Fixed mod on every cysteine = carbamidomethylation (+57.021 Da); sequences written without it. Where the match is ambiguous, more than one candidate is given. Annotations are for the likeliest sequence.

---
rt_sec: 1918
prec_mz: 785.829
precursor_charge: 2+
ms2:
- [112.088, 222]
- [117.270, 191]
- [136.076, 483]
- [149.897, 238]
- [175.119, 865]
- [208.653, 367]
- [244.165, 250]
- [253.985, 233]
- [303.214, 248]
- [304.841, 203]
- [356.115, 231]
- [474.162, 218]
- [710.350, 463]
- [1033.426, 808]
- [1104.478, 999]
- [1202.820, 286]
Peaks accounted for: y1 +R 175.119, y2 +K 303.214, y5 +YDE 710.350, y8 +ACY 1104.478, immonium R-17 112.088, immonium Y 136.076
Matches:
1. ESSYACYYDEKR (prob. 90%)
Modified residues: only the fixed ones
Molecular formula: C67H95N17O25S
Calculated mass: 1569.6406 Da
Cleavages seen: 4 of 11
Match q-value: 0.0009
From protein: Legumain (LGMN, Q99538)
Residues: 214-225
Species: Homo sapiens
Neutral mass: 1569.643 Da
Order not shown by the fragments: E1-Y4, A5-Y7, Y8-E10

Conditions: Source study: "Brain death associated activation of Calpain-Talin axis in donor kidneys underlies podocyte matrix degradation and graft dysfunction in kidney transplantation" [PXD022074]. The sample analysed here came from Homo sapiens. The digesting enzyme was trypsin. The spectra were recorded on Q Exactive HF.